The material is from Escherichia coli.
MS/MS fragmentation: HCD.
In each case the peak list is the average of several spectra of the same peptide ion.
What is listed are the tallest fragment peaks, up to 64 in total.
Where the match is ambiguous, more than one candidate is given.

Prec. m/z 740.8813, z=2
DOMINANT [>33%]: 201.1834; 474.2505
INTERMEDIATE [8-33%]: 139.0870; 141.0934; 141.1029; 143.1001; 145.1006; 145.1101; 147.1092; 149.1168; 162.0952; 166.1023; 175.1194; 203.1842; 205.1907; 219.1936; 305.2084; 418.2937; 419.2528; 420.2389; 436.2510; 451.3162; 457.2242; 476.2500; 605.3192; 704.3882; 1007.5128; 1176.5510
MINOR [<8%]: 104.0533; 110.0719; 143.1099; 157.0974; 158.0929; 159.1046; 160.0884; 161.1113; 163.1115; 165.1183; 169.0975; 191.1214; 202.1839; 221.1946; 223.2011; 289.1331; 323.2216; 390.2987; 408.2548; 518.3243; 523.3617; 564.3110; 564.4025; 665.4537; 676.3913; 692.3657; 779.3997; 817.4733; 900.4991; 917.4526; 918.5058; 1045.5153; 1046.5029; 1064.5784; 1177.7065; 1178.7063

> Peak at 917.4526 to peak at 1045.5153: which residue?
Taking the difference yields 128.0627, in agreement with glutamine (Q), residue mass 128.0586.

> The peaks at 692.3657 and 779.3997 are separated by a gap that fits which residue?
gap=87.0340; residue=serine (S); residue mass=87.0320

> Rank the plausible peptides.
(+304.21)-MQQSIDPAMR
Assignment confidence: very high, 99%

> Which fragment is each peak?
- y1, 175.12
- y4, 474.25
- y8, 917.45
- y9, 1045.52
- b1, 436.25
- b2, 564.31
- b3, 692.37
- b4, 779.40
- b6, 1007.51
- y1-NH3, 158.09
- y2-NH3, 289.13
- y4-NH3, 457.22
- a1, 408.25
- imm. M, 104.05
- whole tag, 305.21
- y9 13C, 1046.50

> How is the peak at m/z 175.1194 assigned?
The ion observed at m/z 175.1194 is y1. It represents the last residue (R), charge 1+.

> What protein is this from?
Heme exporter protein C (ccmC, P0ABM1), residues 190 to 199.